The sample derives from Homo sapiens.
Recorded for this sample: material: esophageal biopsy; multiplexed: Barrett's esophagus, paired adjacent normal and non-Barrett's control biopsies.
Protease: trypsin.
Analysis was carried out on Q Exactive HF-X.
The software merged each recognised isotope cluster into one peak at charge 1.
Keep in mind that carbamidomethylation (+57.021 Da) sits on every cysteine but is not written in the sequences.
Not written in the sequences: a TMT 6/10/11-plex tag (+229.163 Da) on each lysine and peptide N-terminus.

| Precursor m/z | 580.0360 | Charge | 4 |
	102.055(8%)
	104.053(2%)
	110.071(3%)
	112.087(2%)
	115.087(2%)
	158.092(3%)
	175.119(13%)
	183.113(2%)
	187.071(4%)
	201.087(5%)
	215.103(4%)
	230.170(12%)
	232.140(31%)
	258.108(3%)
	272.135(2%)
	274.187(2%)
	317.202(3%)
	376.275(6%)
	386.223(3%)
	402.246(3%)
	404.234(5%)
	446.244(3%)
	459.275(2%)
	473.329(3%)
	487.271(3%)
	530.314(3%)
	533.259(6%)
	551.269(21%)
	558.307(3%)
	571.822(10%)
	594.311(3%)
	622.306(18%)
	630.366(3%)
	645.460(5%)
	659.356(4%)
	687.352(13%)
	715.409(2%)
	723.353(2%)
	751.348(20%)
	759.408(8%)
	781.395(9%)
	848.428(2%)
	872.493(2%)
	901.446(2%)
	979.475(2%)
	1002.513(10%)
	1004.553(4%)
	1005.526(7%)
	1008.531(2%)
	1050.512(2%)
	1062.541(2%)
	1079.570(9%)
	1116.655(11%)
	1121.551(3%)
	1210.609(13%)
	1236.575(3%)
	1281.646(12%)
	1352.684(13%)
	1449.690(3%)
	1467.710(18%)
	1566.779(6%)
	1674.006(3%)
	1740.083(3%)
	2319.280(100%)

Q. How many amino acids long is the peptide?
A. Number of residues: 20.

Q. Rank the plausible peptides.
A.
1) SSM[Oxidation]AEVDAAMAARPHSIDGR | 99%

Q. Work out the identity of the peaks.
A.
mz,ion
175.119,y1
232.140,y2
781.395,y7
1008.531,y9
1079.570,y10
1210.609,y11
1281.646,y12
1352.684,y13
1467.710,y14
1566.779,y15
317.202,b1
404.234,b2
551.269,b3
622.306,b4
751.348,b5
158.092,y1-NH3
1062.541,y10-NH3
1449.690,y14-H2O
386.223,b2-H2O
487.271,b3-CH4SO
533.259,b3-H2O
558.307,b4-CH4SO
687.352,b5-CH4SO
901.446,b7-CH4SO
594.311,a4
723.353,a5
187.071,int. DA
201.087,int. AE
215.103,int. VD
258.108,int. DAA
102.055,imm. E
104.053,imm. M
110.071,imm. H
112.087,imm. R-NH3
230.170,whole tag